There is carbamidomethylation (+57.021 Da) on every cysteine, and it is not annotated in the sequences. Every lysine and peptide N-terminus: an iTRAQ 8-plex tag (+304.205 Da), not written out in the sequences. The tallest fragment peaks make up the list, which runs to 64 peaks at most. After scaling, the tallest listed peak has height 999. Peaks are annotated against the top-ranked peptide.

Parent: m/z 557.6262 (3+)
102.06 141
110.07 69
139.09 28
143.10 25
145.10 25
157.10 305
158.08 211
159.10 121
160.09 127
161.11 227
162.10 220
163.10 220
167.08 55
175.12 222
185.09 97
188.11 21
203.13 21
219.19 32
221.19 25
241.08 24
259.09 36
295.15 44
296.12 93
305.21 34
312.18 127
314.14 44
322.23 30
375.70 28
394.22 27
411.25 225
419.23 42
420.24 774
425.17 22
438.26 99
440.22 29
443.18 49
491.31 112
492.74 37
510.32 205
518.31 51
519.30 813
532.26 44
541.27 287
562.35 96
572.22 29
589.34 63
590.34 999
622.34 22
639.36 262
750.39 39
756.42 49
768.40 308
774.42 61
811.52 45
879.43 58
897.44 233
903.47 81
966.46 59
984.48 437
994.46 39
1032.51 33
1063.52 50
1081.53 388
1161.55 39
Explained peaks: 175.12 [y1], 312.18 [y2], 411.25 [y3], 510.32 [y4], 639.36 [y5], 768.40 [y6], 897.44 [y7], 984.48 [y8], 492.74 [y8^2+], 1081.53 [y9], 541.27 [y9^2+], 420.24 [b1], 519.30 [b2], 590.34 [b3], 774.42 [b5], 903.47 [b6], 1032.51 [b7], 1161.55 [b8], 295.15 [y2-NH3], 394.22 [y3-NH3], 622.34 [y5-NH3], 750.39 [y6-H2O], 375.70 [y6-H2O^2+], 879.43 [y7-H2O], 440.22 [y7-H2O^2+], 966.46 [y8-H2O], 1063.52 [y9-H2O], 532.26 [y9-H2O^2+], 756.42 [b5-H2O], 491.31 [a2], 562.35 [a3], 157.10 [internal PS-CO], 167.08 [internal PS-H2O], 185.09 [internal PS], 241.08 [internal EE-H2O], 259.09 [internal EE], 296.12 [internal PSE-H2O], 314.14 [internal PSE], 443.18 [internal PSEE], 572.22 [internal PSEEE], 102.06 [imm E], 110.07 [imm H]
Candidate peptides: {"DVAPSEEEVVHR": "99%"}
Mods: only the fixed ones | Molecular formula: C64[13C]7H115N20[15N]O25 | Intensity explained: 80% | Backbone bonds with an ion: 11 of 11 | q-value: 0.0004 | Protein's organism: Phaeodactylum tricornutum | Order taken from the database: none

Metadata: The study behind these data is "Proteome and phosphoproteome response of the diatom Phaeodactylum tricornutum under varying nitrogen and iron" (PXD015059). The sample analysed here came from Phaeodactylum tricornutum. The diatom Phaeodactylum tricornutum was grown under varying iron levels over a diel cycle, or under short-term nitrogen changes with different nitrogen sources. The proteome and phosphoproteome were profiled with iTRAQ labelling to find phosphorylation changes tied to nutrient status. Experimental condition: material: cells. Enzymatic digestion was performed using trypsin. Mass spectrometer: LTQ Orbitrap Velos.